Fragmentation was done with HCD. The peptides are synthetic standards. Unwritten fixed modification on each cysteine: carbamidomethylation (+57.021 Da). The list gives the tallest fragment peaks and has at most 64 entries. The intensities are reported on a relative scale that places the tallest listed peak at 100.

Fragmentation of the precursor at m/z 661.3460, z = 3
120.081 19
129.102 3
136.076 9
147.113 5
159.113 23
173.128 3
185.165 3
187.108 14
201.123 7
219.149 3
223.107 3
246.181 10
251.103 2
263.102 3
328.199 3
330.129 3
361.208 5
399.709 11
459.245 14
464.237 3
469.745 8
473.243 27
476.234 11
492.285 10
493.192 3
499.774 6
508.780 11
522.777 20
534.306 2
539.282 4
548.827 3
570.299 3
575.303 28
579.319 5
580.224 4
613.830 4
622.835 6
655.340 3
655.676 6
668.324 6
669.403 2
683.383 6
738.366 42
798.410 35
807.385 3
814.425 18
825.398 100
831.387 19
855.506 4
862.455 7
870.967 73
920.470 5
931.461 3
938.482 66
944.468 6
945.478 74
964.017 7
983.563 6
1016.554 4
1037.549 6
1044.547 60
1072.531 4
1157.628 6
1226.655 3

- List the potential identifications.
  1) DGIRQIDFVLSYVDDVK | 99%

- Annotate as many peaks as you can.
  - 120.081: imm(F)
- 129.102: y1-H2O
- 136.076: imm(Y)
- 147.113: y1
- 173.128: int(LS-CO)
- 201.123: int(LS)
- 223.107: int(SY-CO)
- 246.181: y2
- 251.103: int(SY)
- 263.102: int(DF)
- 330.129: int(VDD)
- 361.208: y3
- 399.709: b7++
- 464.237: b8-H2O++
- 469.745: y8++
- 473.243: b8++
- 476.234: y4
- 493.192: int(YVDD)
- 522.777: b9++
- 570.299: b5
- 575.303: y5
- 579.319: b10++
- 613.830: b11-H2O++
- 622.835: b11++
- 655.340: p-H2O+++
- 655.676: p-NH3+++
- 683.383: b6
- 738.366: y6
- 798.410: b7
- 807.385: y7-H2O
- 825.398: y7
- 920.470: y8-H2O
- 938.482: y8
- 945.478: b8
- 1016.554: a9
- 1037.549: y9
- 1044.547: b9
- 1157.628: b10
- 1226.655: b11-H2O